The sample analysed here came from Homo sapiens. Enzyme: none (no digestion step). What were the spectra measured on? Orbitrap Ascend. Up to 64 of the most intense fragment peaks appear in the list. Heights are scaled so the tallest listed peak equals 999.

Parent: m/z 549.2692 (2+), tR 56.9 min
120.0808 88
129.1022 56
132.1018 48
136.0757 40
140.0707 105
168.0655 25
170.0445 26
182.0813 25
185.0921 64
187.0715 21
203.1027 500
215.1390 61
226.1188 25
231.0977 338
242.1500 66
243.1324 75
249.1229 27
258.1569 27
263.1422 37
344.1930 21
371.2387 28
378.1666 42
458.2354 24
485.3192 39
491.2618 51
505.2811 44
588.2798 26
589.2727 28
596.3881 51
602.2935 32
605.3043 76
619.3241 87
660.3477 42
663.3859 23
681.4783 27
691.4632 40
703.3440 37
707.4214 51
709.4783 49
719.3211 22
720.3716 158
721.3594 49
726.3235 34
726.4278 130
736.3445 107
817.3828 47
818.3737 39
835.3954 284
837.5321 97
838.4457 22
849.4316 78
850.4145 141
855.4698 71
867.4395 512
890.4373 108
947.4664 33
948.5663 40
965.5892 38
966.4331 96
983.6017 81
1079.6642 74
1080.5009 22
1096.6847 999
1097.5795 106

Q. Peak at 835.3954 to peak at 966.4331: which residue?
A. The match is methionine (M): gap 131.0377, residue mass 131.0405.

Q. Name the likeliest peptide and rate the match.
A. TEFTNKNML, 0.99

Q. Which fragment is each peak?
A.
ion	m/z
y7	867.44
a2	203.10
b2	231.10
b7	835.40
y6	720.37
y7-17	850.41
b8	966.43
imm. F	120.08
y5	619.32
y7-18	849.43
int FTNK	491.26
b6	721.36
y1	132.10
b7-18	817.38
y4	505.28
b3	378.17
b7-17	818.37
y2	263.14
b6-18	703.34
y5-17	602.29
int FT	249.12
int TNKN	458.24
int TNK	344.19
Looks chimeric with: TRIPKIQQL/2 at m/z 548.85, with b2 258.16, b3 371.24, b5 596.39, b7 837.53, b8 965.59